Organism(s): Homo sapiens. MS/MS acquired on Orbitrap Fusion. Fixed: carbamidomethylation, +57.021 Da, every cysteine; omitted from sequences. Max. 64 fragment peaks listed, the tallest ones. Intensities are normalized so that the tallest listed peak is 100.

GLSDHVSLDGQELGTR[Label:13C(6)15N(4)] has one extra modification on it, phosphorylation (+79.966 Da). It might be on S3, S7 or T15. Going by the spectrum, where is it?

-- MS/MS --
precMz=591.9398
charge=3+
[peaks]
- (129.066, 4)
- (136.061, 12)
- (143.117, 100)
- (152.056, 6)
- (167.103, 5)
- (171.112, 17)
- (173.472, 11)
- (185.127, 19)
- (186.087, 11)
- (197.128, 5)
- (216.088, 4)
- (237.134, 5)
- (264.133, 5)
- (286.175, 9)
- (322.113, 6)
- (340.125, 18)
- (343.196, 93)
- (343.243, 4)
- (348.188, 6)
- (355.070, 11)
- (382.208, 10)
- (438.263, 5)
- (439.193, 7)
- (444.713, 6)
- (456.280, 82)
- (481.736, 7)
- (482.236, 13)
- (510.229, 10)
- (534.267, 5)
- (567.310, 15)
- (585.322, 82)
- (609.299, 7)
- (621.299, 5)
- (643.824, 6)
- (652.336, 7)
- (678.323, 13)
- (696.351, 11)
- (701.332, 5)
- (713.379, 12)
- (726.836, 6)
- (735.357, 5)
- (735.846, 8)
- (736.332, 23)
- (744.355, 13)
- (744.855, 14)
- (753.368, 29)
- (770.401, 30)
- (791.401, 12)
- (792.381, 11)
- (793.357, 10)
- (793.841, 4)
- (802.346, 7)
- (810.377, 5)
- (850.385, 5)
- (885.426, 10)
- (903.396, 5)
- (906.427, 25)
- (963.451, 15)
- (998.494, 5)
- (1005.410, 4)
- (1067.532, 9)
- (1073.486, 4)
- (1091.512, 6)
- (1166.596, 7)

Checked against b5 at 510.229 and b6 at 609.299: S7 fits, no fit for S3. It is S7, and not T15, that fits y3 at 343.196, y4 at 456.280 and y5 at 585.322. S7 is the site: GLSDHVS[Phospho]LDGQELGTR[Label:13C(6)15N(4)].

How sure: secure, 99%
Ions assigned:
| m/z | ion |
|---|---|
| 143.117 | a2 |
| 171.112 | b2 |
| 185.127 | y1 |
| 186.087 | internal GQ |
| 237.134 | internal HV |
| 286.175 | y2 |
| 322.113 | internal SDH-H2O |
| 340.125 | internal SDH |
| 343.196 | y3 |
| 348.188 | y6-H2O++ |
| 438.263 | y4-H2O |
| 439.193 | internal SDHV |
| 456.280 | y4 |
| 482.236 | a5 |
| 510.229 | b5 |
| 534.267 | y10-H3PO4++ |
| 567.310 | y5-H2O |
| 585.322 | y5 |
| 609.299 | b6 |
| 652.336 | y12-H3PO4++ |
| 678.323 | b7-H3PO4 |
| 696.351 | y6-NH3 |
| 713.379 | y6 |
| 753.368 | y7-NH3 |
| 770.401 | y7 |
| 791.401 | b8-H3PO4 |
| 793.841 | y14-NH3++ |
| 802.346 | y14++ |
| 850.385 | y15-NH3++ |
| 885.426 | y8 |
| 906.427 | b9-H3PO4 |
| 963.451 | b10-H3PO4 |
| 1067.532 | y10-H3PO4 |
| 1091.512 | b11-H3PO4 |
| 1166.596 | y11-H3PO4 |